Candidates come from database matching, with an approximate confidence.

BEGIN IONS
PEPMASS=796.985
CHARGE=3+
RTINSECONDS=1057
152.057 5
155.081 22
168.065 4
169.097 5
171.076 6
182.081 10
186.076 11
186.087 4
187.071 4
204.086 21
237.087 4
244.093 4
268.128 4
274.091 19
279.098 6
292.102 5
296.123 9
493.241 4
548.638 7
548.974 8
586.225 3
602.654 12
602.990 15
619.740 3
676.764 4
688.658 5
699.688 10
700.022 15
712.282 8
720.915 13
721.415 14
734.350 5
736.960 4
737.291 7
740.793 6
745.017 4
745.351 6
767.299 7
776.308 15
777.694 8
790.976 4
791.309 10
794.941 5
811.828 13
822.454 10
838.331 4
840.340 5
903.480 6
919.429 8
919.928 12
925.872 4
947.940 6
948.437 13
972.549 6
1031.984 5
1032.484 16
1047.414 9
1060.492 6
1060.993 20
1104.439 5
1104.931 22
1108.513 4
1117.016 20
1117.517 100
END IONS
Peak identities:
182.081  y1 +Y
296.123  y2 +N
767.299  y9
838.331  y10 +A
619.740  b15++
676.764  b17++ +GG
712.282  b18++ +A
740.793  b19++ +G
776.308  b20++ +A
811.828  b21++ +A
840.340  b22++ +G
925.872  b25++ +GGG
1047.414  b28++ +GGE
1104.439  b29++ +N
279.098  y2-NH3
790.976  precursor-H2O+++
791.309  precursor-NH3+++
Peptide call: TDNAGDQHGGGGGGGGGAGAAGGGGGGENY - probable, 90%
Modifications: none | Formula: C91H133N35O42 | Calculated monoisotopic mass: 2387.9347 Da | Share of listed intensity explained: 19% | Termini: one end was not made by the enzyme | Stretches of unproven order: T1-G15, G26-E28

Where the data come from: Protein cleavage by trypsin. Dissociation method: HCD.